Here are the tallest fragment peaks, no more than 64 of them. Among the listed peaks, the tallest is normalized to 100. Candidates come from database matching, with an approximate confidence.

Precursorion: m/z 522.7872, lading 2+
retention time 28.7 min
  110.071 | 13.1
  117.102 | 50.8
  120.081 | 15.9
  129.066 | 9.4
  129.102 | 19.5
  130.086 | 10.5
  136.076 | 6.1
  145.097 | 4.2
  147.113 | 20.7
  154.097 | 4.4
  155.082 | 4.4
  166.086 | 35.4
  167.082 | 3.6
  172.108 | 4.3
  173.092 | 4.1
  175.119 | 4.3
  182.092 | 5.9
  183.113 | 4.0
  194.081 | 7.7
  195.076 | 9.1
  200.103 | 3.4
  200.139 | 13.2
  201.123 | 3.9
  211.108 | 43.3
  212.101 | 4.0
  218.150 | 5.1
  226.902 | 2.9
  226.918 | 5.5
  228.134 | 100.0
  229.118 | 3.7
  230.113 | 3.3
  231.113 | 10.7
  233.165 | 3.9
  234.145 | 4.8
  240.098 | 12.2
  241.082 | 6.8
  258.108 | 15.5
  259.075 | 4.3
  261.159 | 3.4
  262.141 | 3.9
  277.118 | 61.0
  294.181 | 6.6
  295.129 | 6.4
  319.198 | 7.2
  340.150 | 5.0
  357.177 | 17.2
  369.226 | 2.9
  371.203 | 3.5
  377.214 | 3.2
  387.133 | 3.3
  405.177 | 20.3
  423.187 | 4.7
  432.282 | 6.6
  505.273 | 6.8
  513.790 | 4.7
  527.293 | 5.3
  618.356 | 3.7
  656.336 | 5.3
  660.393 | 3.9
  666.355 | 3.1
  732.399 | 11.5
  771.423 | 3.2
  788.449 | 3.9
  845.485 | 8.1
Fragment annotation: -
Rank 1: unidentified

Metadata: Digestion was done with trypsin. Instrument and fragmentation method: Orbitrap Exploris 480, HCD.